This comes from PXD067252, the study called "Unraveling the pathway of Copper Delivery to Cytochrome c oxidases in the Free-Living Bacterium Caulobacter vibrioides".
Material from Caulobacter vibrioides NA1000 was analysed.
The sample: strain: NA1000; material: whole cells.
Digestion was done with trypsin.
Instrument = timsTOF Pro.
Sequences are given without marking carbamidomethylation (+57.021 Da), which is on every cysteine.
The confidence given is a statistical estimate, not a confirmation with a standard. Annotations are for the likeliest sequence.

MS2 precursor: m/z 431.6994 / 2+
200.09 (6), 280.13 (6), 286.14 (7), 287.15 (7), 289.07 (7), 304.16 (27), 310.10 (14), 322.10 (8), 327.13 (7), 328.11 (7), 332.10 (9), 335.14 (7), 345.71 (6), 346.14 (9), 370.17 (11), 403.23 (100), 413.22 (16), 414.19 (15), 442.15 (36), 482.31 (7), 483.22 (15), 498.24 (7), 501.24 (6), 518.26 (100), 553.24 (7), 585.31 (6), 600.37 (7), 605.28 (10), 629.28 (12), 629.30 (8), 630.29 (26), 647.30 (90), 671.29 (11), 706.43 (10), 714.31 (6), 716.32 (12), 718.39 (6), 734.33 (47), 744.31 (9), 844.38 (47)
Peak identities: {"304.16": "y2", "327.13": "b3-H2O", "328.11": "b3-NH3", "403.23": "y3", "442.15": "b4-H2O", "501.24": "y4-NH3", "518.26": "y4", "629.28": "y5-H2O", "647.30": "y5", "716.32": "y6-H2O", "734.33": "y6"}
Sequence: QSEDVER (prob. 0.99)
Modified residues: none
Chemical formula: C33H55N11O16
Theoretical neutral mass: 861.3828 Da
Precursor error: +1.6 ppm
Explained intensity: 59%
Backbone bonds with an ion: 5 of 6
Protein: Photosensory histidine protein kinase LovK (lovK, A0A0H3C379)
Protein positions: 228-234
Precursor neutral mass: 861.384 Da
Specificity: one end was not made by the enzyme
Order taken from the database: E6-R7